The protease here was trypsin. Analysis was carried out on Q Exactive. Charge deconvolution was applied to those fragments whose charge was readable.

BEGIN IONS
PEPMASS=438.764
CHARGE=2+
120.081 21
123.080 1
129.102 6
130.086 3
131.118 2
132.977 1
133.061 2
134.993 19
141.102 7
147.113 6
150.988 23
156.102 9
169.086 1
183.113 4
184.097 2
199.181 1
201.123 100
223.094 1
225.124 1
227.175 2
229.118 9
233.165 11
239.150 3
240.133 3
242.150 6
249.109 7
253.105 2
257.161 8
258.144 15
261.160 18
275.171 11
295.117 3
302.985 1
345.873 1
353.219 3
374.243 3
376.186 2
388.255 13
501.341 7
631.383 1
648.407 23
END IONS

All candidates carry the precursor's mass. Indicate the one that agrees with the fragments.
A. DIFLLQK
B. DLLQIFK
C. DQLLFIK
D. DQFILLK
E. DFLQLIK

A.

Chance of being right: 99%
Fragment matches: a2 (201.123), y5 (648.407), imm F (120.081), internal-IF (261.160), y2-NH3 (258.144), y3 (388.255), internal-IF-CO (233.165), y2 (275.171), b2 (229.118), y2-H2O (257.161), y4 (501.341), internal-LQ (242.150), y1-H2O (129.102), y1 (147.113), internal-IFL (374.243), y1-NH3 (130.086), b3 (376.186), internal-LL (227.175), y5-NH3 (631.383), internal-LL-CO (199.181)